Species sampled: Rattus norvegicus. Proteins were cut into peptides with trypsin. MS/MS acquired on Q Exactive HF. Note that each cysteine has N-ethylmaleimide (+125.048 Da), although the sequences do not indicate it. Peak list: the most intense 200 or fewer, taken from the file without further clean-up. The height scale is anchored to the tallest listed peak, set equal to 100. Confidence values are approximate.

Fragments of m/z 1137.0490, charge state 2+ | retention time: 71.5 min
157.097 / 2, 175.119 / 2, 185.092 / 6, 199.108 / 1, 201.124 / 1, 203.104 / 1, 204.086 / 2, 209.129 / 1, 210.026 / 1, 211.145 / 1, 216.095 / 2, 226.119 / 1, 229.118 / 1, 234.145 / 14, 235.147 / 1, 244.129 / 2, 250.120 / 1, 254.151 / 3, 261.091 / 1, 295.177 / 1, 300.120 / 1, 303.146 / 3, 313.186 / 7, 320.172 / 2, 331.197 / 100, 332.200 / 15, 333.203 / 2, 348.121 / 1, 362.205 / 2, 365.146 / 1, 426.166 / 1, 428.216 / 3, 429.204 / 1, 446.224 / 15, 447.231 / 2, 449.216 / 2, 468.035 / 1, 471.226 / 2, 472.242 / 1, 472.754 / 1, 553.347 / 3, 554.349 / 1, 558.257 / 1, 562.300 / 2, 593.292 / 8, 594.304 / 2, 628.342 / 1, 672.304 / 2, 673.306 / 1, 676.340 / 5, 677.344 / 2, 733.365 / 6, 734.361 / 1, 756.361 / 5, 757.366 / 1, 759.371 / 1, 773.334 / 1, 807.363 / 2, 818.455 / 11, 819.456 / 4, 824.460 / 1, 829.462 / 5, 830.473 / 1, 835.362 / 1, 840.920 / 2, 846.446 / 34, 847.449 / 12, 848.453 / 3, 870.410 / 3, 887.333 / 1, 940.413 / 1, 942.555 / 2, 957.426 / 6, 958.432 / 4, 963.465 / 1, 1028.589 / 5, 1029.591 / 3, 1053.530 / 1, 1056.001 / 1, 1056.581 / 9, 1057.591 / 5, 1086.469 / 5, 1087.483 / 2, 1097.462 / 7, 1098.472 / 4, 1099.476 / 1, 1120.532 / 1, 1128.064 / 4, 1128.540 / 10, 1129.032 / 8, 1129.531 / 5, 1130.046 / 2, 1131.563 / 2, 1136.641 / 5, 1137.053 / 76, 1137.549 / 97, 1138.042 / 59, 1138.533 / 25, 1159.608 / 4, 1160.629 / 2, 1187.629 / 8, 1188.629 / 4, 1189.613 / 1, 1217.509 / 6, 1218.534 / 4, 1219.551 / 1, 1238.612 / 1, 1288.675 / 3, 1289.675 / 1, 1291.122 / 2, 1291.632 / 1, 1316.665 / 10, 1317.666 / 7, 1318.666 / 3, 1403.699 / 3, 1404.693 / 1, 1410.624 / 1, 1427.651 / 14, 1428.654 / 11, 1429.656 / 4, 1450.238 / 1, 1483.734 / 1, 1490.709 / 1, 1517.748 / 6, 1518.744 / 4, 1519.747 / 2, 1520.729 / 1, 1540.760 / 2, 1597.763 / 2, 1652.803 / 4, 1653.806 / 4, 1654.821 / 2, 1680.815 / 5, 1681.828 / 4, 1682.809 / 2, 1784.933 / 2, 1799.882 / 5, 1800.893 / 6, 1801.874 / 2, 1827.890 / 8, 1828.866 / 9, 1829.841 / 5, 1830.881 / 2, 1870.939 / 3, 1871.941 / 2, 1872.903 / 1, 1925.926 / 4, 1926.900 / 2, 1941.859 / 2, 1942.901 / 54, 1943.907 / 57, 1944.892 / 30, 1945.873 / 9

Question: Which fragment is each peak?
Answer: 331.197 = y3 | 1137.549 = precursor²⁺+i | 1137.053 = precursor²⁺ | 1138.042 = precursor²⁺+2i | 1943.907 = b16+i | 1942.901 = b16 | 846.446 = b7 | 446.224 = y4 | 332.200 = y3+i | 234.145 = y2 | 1427.651 = y12 | 847.449 = b7+i | 1428.654 = y12+i | 818.455 = a7 | 1128.540 = precursor-NH3²⁺ | 1316.665 = b11 | 1056.581 = b9 | 593.292 = y5 | 1827.890 = b15 | 1129.032 = precursor-NH3²⁺+i | 1187.629 = b10 | 313.186 = y3-H2O | 1317.666 = b11+i | 957.426 = y8 | 185.092 = internal-PS | 1800.893 = a15+i | 1217.509 = y10 | 1517.748 = b13 | 733.365 = b6 | 1028.589 = a9 | 1799.882 = a15 | 1680.815 = b14 | 1057.591 = b9+i | 676.340 = b5 | 1086.469 = y9 | 756.361 = y6 | 1129.531 = precursor-NH3²⁺+2i | 1128.064 = precursor-H2O²⁺ | 1653.806 = a14+i | 1652.803 = a14 | 1681.828 = b14+i | 1518.744 = b13+i | 819.456 = a7+i | 958.432 = y8+i | 1429.656 = y12+2i | 1188.629 = b10+i | 428.216 = y4-H2O | 303.146 = b2-NH3 | 1288.675 = a11 | 1029.591 = a9+i | 848.453 = b7+2i | 870.410 = y7 | 1403.699 = b12 | 1318.666 = b11+2i | 1597.763 = y14 | 447.231 = y4+i | 320.172 = b2 | 157.097 = internal-PS-CO | 840.920 = b14²⁺ | 471.226 = internal-PIME | 594.304 = b10²⁺ | 1519.747 = b13+2i | 1654.821 = a14+2i | 677.344 = b5+i | 333.203 = y3+2i | 672.304 = internal-PIMESN | 562.300 = b4 | 1540.760 = y13 | 449.216 = b3 | 235.147 = y2+i | 1289.675 = a11+i | 1404.693 = b12+i | 1410.624 = y12-NH3 | 426.166 = internal-YFD | 940.413 = y8-NH3 | 757.366 = y6+i | 300.120 = internal-DPS | 759.371 = b13²⁺ | 365.146 = internal-SNY | 558.257 = internal-PIMES | 429.204 = y4-NH3 | 348.121 = internal-MES | 673.306 = internal-PIMESN+i | 261.091 = internal-ME | 211.145 = internal-LP

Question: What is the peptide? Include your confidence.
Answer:
1. YRELNGLPIMESNYFDPSK (prob. 99%)

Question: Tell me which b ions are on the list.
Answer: b2, b3, b4, b5, b6, b7, b9, b10, b11, b12, b13, b14, b15 and b16.

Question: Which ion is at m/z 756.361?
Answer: The m/z 756.361 peak is y6, meaning the last 6 residues (YFDPSK), charge 1+.

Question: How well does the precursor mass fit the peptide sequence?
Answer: We calculate m/z 1137.0490, so the error is 0.0 ppm.

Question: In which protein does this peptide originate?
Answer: NADH dehydrogenase [ubiquinone] 1 beta subcomplex subunit 11, mitochondrial (Ndufb11, A6JZT7), residues 126 to 144.